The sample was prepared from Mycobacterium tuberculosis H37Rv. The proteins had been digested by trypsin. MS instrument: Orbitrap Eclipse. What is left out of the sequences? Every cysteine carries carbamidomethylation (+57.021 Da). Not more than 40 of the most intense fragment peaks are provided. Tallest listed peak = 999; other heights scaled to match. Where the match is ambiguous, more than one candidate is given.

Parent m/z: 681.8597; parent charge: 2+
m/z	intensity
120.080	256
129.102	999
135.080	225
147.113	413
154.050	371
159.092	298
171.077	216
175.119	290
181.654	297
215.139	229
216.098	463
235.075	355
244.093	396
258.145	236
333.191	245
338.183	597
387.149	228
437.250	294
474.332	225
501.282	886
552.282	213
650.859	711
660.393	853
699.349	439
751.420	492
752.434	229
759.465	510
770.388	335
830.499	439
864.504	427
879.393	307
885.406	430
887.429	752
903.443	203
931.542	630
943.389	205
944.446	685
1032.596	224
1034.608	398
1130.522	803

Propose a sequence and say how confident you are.
AGDSTTAVGETLLK
ID confidence: very strong, 99%

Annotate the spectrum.
129.102 y1-18 | 147.113 y1 | 216.098 a3 | 244.093 b3 | 474.332 y4 | 660.393 y6 | 759.465 y7 | 830.499 y8 | 931.542 y9 | 1032.596 y10